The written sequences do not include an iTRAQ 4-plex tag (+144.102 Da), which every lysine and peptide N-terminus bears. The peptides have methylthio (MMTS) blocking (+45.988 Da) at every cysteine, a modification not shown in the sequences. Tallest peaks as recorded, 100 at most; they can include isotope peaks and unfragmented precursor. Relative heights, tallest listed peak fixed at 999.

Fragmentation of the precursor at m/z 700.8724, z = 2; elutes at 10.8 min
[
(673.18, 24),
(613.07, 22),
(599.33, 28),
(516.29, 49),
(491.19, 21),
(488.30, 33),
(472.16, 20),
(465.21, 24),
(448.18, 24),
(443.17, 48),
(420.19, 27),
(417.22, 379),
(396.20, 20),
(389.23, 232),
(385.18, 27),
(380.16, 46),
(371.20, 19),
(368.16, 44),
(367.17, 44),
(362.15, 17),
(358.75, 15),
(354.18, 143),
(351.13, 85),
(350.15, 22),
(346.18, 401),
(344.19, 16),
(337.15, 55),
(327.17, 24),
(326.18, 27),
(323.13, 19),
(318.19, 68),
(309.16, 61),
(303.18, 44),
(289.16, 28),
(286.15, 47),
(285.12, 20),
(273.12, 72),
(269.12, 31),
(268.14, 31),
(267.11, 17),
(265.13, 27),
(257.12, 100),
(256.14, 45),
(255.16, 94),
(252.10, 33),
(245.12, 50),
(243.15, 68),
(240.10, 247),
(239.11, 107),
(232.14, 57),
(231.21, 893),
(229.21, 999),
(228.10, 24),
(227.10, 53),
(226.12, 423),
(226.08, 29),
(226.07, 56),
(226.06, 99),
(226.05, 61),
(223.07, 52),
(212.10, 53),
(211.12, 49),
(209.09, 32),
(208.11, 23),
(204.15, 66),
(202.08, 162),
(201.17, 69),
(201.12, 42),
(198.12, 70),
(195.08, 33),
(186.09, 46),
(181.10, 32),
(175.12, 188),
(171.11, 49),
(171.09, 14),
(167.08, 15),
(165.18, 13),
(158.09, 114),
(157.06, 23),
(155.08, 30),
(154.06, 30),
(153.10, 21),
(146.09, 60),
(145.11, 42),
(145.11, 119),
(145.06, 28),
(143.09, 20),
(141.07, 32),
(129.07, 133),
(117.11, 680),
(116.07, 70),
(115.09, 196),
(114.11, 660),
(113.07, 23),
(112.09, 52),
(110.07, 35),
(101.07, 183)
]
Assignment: SGGAVTPQQQQR (0.99)
Modifications: only the fixed ones; Formula: C54[13C]3H97N20[15N]O20; Monoisotopic mass: 1399.7290 Da; Precursor error: +0.9 ppm; Species: Mus musculus; Precursor neutral mass: 1399.730 Da
Peak assignments: y1 175.12, y2 303.18, b1 232.14, b2 289.16, b3 346.18, b4 417.22, b5 516.29, y1-NH3 158.09, y2-NH3 286.15, b6-H2O 599.33, a1 204.15, a3 318.19, a4 389.23, a5 488.30, immonium Q 101.07, immonium R-NH3 112.09, cleaved tag 145.11, reporter 114.11, reporter 117.11

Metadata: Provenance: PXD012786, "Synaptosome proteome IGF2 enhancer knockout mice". Sample: Mus musculus. Conditions of this sample: strain: 129S1 background; material: striatal synaptosomes; itraq channels: wild type and Igf2 enhancer knockout striatum pools. Protein digestion was performed with trypsin. Analysis was carried out on Q Exactive.